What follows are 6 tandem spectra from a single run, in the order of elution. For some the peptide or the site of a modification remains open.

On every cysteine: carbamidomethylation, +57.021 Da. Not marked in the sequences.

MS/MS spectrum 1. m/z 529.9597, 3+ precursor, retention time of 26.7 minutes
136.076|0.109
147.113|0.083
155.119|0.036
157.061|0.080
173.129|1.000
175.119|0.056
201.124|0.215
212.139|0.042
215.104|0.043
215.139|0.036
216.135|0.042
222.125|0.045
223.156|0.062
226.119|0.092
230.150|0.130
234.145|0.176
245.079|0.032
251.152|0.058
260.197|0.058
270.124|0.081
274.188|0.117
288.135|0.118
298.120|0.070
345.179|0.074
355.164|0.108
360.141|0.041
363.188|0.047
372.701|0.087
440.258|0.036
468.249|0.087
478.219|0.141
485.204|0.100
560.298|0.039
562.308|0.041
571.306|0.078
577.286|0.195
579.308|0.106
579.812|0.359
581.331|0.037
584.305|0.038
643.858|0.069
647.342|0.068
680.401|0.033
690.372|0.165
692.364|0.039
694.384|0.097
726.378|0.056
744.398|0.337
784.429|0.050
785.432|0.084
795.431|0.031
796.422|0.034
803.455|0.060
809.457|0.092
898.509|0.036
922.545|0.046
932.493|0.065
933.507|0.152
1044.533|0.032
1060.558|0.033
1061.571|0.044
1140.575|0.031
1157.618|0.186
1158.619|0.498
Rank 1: TVTKPQEIIVDESK isolated at M+1 90%
Explained peaks: 147.113: y1 | 173.129: a2 | 201.124: b2 | 212.139: internal TK-H2O | 215.104: internal VD | 216.135: y2-H2O | 226.119: internal PQ | 230.150: internal TK | 234.145: y2 | 245.079: internal DE | 345.179: y3-H2O | 355.164: internal PQE | 363.188: y3 | 440.258: b8-H2O^2 | 468.249: internal PQEI | 478.219: y4 | 577.286: y5 | 579.308: y10^2 | 579.812: y10^2+i | 581.331: internal PQEII | 680.401: internal PQEIIV | 690.372: y6 | 784.429: b7 | 785.432: y7-H2O | 803.455: y7 | 932.493: y8 | 1060.558: y9 | 1140.575: y10-NH3 | 1157.618: y10 | 1158.619: y10+i

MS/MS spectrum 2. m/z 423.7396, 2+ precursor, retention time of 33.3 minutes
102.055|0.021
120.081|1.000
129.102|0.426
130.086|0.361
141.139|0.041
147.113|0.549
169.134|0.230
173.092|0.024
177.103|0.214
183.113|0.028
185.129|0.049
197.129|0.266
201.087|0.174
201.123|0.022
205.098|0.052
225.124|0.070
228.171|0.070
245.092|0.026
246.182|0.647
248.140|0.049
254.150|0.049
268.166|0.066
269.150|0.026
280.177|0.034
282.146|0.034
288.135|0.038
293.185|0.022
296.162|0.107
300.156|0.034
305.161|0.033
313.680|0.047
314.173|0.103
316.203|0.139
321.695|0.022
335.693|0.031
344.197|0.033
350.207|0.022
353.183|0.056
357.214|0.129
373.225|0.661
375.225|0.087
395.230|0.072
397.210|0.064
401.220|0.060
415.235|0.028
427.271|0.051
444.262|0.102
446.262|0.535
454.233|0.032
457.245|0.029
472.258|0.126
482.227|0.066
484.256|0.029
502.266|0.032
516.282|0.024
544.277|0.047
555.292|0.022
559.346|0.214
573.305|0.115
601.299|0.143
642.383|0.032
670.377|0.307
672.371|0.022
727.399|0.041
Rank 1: unknown

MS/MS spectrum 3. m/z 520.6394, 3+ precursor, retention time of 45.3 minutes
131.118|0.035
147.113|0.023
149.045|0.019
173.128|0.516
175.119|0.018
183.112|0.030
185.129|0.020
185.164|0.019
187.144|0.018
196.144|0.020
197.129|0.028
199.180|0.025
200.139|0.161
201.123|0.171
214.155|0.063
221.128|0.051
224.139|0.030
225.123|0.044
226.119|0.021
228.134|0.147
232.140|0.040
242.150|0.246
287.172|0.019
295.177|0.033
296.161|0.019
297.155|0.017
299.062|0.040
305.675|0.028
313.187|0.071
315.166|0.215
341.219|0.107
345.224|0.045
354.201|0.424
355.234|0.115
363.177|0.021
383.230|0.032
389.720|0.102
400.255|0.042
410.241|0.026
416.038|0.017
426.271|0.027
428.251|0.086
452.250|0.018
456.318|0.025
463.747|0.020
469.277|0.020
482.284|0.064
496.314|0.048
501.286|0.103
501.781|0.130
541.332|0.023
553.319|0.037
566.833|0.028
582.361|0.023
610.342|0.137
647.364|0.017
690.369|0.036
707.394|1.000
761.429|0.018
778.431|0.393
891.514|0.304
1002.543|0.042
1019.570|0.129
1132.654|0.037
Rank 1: not identified

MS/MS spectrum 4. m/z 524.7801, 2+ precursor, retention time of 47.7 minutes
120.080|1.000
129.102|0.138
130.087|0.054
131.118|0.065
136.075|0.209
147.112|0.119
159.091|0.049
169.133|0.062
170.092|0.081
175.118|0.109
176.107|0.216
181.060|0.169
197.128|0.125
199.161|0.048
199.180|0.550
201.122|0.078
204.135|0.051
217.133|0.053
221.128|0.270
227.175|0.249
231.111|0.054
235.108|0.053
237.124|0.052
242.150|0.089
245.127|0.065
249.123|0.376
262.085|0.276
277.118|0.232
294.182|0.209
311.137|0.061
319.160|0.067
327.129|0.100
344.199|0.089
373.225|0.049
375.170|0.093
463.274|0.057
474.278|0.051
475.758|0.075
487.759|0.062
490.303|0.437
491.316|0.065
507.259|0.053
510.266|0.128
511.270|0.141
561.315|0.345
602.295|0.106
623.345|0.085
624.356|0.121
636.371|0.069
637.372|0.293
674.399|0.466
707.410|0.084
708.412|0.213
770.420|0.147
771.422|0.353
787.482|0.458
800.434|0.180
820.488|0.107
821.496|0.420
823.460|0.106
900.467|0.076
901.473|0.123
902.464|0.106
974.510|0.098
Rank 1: FTYFPVFK 95%
Explained peaks: 120.080: imm F | 129.102: y1-H2O | 130.087: y1-NH3 | 136.075: imm Y | 147.112: y1 | 221.128: a2 | 231.111: b2-H2O | 249.123: b2 | 294.182: y2 | 344.199: internal FPV | 490.303: y4 | 507.259: internal YFPV | 637.372: y5 | 800.434: y6 | 901.473: y7

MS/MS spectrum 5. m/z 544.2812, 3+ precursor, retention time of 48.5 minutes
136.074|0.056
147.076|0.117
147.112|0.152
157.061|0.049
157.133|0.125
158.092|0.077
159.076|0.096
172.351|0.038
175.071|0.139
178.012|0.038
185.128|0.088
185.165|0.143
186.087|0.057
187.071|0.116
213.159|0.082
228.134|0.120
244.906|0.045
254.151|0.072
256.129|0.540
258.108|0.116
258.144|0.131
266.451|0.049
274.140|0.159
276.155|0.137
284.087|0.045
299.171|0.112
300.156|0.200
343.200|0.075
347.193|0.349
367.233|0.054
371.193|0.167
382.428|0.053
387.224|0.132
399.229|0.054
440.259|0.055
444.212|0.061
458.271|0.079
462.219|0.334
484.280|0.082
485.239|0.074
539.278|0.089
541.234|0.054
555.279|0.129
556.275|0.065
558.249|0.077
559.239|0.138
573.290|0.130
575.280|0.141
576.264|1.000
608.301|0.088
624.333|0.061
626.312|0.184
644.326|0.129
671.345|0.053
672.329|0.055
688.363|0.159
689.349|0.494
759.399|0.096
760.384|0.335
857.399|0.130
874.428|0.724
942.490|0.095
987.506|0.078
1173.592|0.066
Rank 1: none found

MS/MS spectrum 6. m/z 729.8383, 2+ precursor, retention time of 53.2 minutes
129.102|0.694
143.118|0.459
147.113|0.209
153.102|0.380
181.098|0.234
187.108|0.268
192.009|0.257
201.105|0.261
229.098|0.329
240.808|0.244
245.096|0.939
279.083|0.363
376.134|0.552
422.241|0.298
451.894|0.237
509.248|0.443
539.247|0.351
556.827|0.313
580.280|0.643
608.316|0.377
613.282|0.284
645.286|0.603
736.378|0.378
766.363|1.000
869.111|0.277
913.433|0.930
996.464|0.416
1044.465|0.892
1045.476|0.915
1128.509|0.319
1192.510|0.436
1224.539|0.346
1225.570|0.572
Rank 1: GIPM[+15.9949]MFWANYGR 85%
Explained peaks: 143.118: a2 | 153.102: b2-H2O | 376.134: internal PM[+15.9949]M | 509.248: y4 | 580.280: y5 | 766.363: y6 | 913.433: y7 | 1044.465: y8 | 1045.476: y8+i

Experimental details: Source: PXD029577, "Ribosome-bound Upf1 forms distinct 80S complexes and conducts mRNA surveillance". This one is from Saccharomyces cerevisiae. Sample details: method: Orbitrap Fusion Lumos, C-terminal FLAG tag dataset. Proteolysis was carried out with trypsin.